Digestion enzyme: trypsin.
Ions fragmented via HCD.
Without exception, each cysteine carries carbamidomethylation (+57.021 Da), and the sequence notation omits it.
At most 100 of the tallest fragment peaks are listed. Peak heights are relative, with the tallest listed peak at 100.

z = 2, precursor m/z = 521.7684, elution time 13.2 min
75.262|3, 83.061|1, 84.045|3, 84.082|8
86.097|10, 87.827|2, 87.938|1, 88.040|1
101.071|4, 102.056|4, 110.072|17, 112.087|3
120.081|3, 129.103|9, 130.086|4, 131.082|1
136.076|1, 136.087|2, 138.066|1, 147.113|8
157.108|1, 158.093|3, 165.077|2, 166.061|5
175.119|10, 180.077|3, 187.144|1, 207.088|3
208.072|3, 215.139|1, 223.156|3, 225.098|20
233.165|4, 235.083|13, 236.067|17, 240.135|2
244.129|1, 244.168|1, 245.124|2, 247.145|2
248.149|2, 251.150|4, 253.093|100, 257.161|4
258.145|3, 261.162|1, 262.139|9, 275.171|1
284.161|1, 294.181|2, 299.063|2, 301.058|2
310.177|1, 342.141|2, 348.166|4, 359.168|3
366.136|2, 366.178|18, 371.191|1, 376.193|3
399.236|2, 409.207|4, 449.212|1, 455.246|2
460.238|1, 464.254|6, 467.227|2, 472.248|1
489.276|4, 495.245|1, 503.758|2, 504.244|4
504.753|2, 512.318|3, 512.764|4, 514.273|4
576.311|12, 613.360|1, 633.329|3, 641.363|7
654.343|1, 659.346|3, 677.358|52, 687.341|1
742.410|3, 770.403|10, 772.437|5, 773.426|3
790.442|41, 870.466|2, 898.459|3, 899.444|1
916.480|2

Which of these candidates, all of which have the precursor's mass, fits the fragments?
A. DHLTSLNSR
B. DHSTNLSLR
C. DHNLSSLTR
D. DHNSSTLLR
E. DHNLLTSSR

A. Matching the b and y ions to the spectrum gives 10 for A, 4 for B, 4 for C, 4 for D and 4 for E.

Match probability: 0.99
Ions assigned: b2 (253.093); y6 (677.358); y7 (790.442); a2 (225.098); b3 (366.178); immonium H (110.072); b2-H2O (235.083); y5 (576.311); y1 (175.119); immonium L/I (86.097); y8++ (464.254); y7-H2O (772.437); precursor-H2O++ (512.764); internal HL (251.150); b3-H2O (348.166); y4 (489.276); y3 (376.193); internal HL-CO (223.156); y1-NH3 (158.093); y6-H2O (659.346); immonium R-NH3 (112.087); y3-NH3 (359.168); y8-H2O++ (455.246); b4 (467.227); y2-NH3 (245.124); internal LT-CO (187.144); b4-H2O (449.212); internal LT (215.139); y4-NH3 (472.248); y1-H2O (157.108); a1 (88.040)